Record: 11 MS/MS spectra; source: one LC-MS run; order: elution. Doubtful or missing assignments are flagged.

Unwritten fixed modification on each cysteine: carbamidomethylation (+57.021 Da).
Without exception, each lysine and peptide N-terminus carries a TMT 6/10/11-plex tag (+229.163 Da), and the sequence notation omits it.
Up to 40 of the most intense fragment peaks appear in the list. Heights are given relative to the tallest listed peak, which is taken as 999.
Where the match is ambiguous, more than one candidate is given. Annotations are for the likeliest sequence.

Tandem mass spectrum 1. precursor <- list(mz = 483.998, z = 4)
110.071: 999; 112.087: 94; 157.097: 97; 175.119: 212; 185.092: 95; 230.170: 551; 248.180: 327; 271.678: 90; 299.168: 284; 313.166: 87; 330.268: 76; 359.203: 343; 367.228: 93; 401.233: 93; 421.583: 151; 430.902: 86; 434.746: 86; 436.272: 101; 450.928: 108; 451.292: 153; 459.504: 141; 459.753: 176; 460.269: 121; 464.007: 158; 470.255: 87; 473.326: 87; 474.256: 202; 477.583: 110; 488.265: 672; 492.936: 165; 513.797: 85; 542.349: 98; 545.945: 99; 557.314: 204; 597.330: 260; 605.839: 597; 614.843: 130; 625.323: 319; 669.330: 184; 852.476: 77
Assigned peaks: 175.119 y1 +R | 359.203 y3 +PS | 401.233 b2 +NG | 488.265 b3 +S | 625.323 b4 +H | 313.166 b4++ | 669.330 y7-H3PO4 | 513.797 y8-H3PO4++ | 557.314 y9-H3PO4++ | 605.839 y10-H3PO4++ | 470.255 b3-H2O | 460.269 a3 | 597.330 a4 | 459.504 p-H3PO4++++ | 157.097 PS-CO internal | 185.092 PS internal | 542.349 PSK internal | 110.071 H immonium | 112.087 R-NH3 immonium | 230.170 intact tag | 459.753 p-H3PO4++++ isotope
Top hit: NGSHPSKPSGS[Phospho]PSR
Estimated confidence: 80%
Runners-up: NGSHPSKPS[Phospho]GSPSR (15%)

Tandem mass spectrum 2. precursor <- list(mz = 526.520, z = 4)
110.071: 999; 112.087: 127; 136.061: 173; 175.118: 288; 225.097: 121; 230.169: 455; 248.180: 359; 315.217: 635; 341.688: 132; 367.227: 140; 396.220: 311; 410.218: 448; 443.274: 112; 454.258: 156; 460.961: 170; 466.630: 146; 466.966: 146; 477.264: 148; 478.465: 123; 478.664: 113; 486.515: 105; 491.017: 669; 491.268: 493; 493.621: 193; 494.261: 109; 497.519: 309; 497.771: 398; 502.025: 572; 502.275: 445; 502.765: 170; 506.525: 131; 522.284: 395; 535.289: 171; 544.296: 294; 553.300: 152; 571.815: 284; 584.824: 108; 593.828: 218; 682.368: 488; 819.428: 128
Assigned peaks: 175.118 y1 +R | 315.217 y3++ +PK | 367.227 b1 +H | 454.258 b2 +S | 682.368 b4 +ID | 341.688 b4++ | 819.428 b5 +H | 410.218 b5++ | 544.296 y7-H3PO4++ | 593.828 y8-H3PO4++ | 502.025 p-H3PO4++++ | 110.071 H immonium | 112.087 R-NH3 immonium | 230.169 intact tag | 502.275 p-H3PO4++++ isotope
Top hit: HSIDHVCQTS[Phospho]PKR
Estimated confidence: 90%
Runners-up: HSIDHVCQT[Phospho]SPKR (5%)

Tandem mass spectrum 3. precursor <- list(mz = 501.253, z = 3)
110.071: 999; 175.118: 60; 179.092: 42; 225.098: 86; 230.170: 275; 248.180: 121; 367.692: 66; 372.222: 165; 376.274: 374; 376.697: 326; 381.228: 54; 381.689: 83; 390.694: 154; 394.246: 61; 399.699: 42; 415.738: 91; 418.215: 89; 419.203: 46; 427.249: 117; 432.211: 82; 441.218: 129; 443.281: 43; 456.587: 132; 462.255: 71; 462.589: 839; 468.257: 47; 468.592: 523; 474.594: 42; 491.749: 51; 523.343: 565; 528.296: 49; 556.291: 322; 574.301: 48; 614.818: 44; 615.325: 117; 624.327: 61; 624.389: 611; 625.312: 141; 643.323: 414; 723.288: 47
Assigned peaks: 376.274 y1 +K | 523.343 y2 +F | 624.389 y3 +T | 381.228 y4++ +H | 574.301 b4 | 372.222 y4-H2O++ | 415.738 y5-H3PO4++ | 427.249 b3-H2O | 556.291 b4-H2O | 643.323 b5-H3PO4 | 723.288 b5-H2O | 390.694 b6-H3PO4++ | 441.218 b7-H3PO4++ | 468.592 p-H3PO4+++ | 110.071 H immonium | 230.170 intact tag
Top hit: GGTES[Phospho]HTFK
Estimated confidence: 80%
Runners-up: GGT[Phospho]ESHTFK (15%)

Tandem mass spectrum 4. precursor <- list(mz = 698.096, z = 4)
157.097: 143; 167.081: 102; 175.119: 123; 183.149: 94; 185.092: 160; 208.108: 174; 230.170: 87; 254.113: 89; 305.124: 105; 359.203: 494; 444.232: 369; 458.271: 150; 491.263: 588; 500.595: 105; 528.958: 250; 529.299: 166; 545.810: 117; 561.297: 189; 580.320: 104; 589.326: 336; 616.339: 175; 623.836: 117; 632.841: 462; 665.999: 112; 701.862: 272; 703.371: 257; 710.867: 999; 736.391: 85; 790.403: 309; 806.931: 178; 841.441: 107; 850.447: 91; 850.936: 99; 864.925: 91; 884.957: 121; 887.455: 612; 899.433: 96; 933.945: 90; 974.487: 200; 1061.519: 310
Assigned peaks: 175.119 y1 +R | 359.203 y3 +PS | 458.271 y4 +V | 616.339 y6 +SA | 703.371 y7 +S | 790.403 y8 +S | 887.455 y9 +P | 444.232 y9++ | 974.487 y10 +S | 1061.519 y11 +S | 545.810 b6++ | 589.326 b7++ +S | 632.841 b8++ +S | 864.925 b12++ | 580.320 b7-H2O++ | 623.836 b8-H2O++ | 710.867 b10-H3PO4++ | 899.433 b13-H2O++ | 157.097 SP-CO internal | 167.081 SP-H2O internal | 185.092 SP internal | 230.170 intact tag
Top hit: SKEEASSSSS[Phospho]PLSSPSSSAVPSR
Estimated confidence: 50%
Runners-up: SKEEASS[Phospho]SSSPLSSPSSSAVPSR (15%); SKEEASSS[Phospho]SSPLSSPSSSAVPSR (15%); SKEEASSSS[Phospho]SPLSSPSSSAVPSR (10%)

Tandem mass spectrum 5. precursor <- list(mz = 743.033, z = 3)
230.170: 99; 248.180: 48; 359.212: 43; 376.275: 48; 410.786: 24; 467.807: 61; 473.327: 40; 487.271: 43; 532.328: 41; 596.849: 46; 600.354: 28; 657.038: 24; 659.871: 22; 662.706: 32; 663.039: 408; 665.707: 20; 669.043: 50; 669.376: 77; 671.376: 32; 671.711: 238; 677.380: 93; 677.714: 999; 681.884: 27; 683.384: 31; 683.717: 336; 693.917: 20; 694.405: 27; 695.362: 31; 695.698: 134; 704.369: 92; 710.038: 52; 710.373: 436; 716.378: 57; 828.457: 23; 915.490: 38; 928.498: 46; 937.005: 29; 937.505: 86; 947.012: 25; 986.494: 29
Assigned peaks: 376.275 y1 +K | 410.786 y3++ +SK | 467.807 y4++ +N | 532.328 y5++ +E | 596.849 y6++ +E | 359.212 b1 +E | 487.271 b2 +Q | 600.354 b3 +L | 681.884 y8-H3PO4++ | 669.376 b4-H3PO4 | 710.373 p-H3PO4+++ | 230.170 intact tag
Top hit: EQLS[Phospho]TS[Phospho]EENSKK
Estimated confidence: 75%
Runners-up: EQLS[Phospho]T[Phospho]SEENSKK (25%)

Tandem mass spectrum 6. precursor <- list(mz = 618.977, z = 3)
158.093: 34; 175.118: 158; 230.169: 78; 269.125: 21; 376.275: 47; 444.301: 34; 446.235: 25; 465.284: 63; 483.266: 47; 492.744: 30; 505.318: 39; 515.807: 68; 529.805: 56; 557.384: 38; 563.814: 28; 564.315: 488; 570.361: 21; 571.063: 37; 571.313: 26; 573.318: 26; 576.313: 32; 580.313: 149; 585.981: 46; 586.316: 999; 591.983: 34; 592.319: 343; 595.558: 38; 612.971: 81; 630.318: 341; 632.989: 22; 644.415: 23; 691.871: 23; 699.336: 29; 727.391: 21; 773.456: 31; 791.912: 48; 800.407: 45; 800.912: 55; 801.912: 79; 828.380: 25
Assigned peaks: 175.118 y1 +R | 446.235 y4 +AAE | 630.318 y6 +PS | 444.301 b2 +TL | 557.384 b3 +L | 644.415 b4 +S | 773.456 b5 +E | 465.284 b6++ +R | 529.805 b7++ +E | 158.093 y1-NH3 | 699.336 y7-H3PO4 | 828.380 y8-H3PO4 | 492.744 y9-H3PO4++ | 564.315 b8-H3PO4++ | 691.871 b11-H3PO4++ | 727.391 b12-H3PO4++ | 791.912 b13-H3PO4++ | 586.316 p-H3PO4+++ | 612.971 p-H2O+++ | 230.169 intact tag
Top hit: TLLSERES[Phospho]PSAAER
Estimated confidence: 99%

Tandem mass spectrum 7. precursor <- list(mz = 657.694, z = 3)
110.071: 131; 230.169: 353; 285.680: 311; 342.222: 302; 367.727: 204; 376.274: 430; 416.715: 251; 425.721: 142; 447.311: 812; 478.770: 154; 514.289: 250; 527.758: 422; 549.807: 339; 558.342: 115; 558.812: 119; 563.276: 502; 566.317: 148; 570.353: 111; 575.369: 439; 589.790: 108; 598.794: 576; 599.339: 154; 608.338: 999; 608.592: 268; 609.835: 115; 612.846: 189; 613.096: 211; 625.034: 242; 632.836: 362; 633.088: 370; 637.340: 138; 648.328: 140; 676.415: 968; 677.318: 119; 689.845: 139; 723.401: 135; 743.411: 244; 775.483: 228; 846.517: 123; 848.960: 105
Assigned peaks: 376.274 y1 +K | 447.311 y2 +A | 575.369 y3 +Q | 676.415 y4 +T | 775.483 y5 +V | 846.517 y6 +A | 527.758 b7++ | 563.276 b8++ +A | 598.794 b9++ +A | 648.328 b10++ +V | 558.342 y3-NH3 | 570.353 b3-H3PO4 | 285.680 b3-H3PO4++ | 342.222 b4-H3PO4++ | 425.721 b5-H2O++ | 478.770 b7-H3PO4++ | 514.289 b8-H3PO4++ | 549.807 b9-H3PO4++ | 589.790 b9-H2O++ | 599.339 b10-H3PO4++ | 689.845 b11-H2O++ | 625.034 p-H3PO4+++ | 230.169 intact tag
Top hit: RTT[Phospho]ISGEAAVTQAK
Estimated confidence: 65%
Runners-up: RT[Phospho]TISGEAAVTQAK (30%)

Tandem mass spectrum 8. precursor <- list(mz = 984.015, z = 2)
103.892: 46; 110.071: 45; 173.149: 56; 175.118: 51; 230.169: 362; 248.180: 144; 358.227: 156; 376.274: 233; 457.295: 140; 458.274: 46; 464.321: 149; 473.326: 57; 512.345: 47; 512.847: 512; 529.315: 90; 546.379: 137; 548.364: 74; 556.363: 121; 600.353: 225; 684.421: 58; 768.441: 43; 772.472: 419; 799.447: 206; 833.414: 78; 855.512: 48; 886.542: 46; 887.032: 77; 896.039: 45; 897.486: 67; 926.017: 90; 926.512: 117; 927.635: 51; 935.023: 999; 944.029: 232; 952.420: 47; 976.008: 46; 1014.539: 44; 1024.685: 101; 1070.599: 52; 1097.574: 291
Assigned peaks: 376.274 y1 +K | 546.379 y3 +GL | 772.472 y5 +PE | 358.227 b1 +Q | 457.295 b2 +V | 556.363 b3 +V | 684.421 b4 +Q | 799.447 b5 +D | 1014.539 b7 +SQ | 855.512 y6-H3PO4 | 1070.599 y8-H3PO4 | 1097.574 b8-H3PO4 | 935.023 p-H3PO4++ | 230.169 intact tag
Top hit: QVVQDSQT[Phospho]PEGLK
Estimated confidence: 98%

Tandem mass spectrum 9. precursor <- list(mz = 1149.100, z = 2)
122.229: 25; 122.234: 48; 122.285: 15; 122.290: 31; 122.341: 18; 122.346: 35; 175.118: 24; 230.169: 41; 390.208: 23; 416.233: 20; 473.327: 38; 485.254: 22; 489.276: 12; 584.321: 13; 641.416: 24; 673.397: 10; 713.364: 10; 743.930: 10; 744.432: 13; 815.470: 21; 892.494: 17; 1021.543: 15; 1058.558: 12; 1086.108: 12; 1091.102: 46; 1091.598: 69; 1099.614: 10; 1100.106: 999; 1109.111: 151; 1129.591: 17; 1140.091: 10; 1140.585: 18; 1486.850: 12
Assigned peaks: 175.118 y1 +R | 390.208 y3 +SQ | 489.276 y4 +V | 673.397 y6 +AL | 744.432 y7 +A | 815.470 y8 +A | 1058.558 y10 +NE | 1129.591 y11 +A | 1486.850 y12 +K | 743.930 y12++ | 416.233 b2 +GE | 892.494 y15-H3PO4++ | 485.254 b3-H3PO4 | 584.321 b4-H3PO4 | 713.364 b5-H3PO4 | 1100.106 p-H3PO4++ | 1140.091 p-H2O++ | 1140.585 p-NH3++ | 230.169 intact tag
Top hit: GES[Phospho]VEKANEAAALVSQR
Estimated confidence: 99%

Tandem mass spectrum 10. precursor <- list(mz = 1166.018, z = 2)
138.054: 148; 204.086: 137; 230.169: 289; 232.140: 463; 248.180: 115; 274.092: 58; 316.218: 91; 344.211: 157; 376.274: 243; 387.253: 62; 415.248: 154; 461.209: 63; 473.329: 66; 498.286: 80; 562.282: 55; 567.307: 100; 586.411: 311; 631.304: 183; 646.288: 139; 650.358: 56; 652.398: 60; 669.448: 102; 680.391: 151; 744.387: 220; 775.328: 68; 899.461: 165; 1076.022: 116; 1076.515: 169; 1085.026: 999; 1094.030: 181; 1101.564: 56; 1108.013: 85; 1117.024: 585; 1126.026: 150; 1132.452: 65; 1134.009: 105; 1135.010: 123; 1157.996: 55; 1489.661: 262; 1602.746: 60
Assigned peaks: 232.140 y2 +GR | 461.209 y5 +GGD | 646.288 y7 +GQ | 775.328 y8 +E | 1132.452 y11 +NNE | 1489.661 y14 +PFL | 1602.746 y15 +L | 344.211 b1 +N | 415.248 b2 +A | 562.282 b3 +M[Oxidation] | 498.286 b3-CH4SO | 631.304 b4-H3PO4 | 744.387 b5-H3PO4 | 316.218 a1 | 387.253 a2 | 1117.024 p-H3PO4++ | 1134.009 p-CH4SO++ | 230.169 intact tag
Top hit: NAM[Oxidation]S[Phospho]LPFLNNEEGQGGDGR
Estimated confidence: 99%

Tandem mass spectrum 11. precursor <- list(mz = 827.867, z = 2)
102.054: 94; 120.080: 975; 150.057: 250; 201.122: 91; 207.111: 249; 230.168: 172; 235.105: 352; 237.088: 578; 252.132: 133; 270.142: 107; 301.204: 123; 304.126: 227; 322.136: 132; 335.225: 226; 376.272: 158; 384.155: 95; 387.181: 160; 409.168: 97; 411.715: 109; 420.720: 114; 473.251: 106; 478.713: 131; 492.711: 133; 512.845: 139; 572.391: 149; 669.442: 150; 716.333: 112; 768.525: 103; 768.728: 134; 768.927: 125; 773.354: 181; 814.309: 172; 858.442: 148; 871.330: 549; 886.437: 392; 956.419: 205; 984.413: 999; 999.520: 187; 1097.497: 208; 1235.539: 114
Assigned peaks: 150.057 y1 +M | 237.088 y2 +S | 384.155 y3 +F | 814.309 b5 | 871.330 b6 +G | 984.413 b7 +I | 1097.497 b8 +I | 473.251 b3-H3PO4 | 716.333 b5-H3PO4 | 773.354 b6-H3PO4 | 886.437 b7-H3PO4 | 999.520 b8-H3PO4 | 956.419 a7 | 201.122 IS internal | 207.111 SF-CO internal | 235.105 SF internal | 304.126 SSF-H2O internal | 322.136 SSF internal | 409.168 SSFS internal | 120.080 F immonium | 230.168 intact tag
Top hit: SSS[Phospho]QDGIISSFSM
Estimated confidence: 50%
Runners-up: SS[Phospho]SQDGIISSFSM (40%); S[Phospho]SSQDGIISSFSM (10%)

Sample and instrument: The sample under study is from Danio rerio. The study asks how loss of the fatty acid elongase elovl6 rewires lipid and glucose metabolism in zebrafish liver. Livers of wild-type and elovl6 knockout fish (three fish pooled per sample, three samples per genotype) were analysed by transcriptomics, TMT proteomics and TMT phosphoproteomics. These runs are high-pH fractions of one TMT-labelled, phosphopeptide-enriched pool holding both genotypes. Sample conditions: material: liver; extract: IMAC phosphopeptide enrichment; tmt mix: wild type and elovl6 knockout livers. Digested with trypsin. The instrument was Q Exactive Plus, and the fragmentation method was HCD.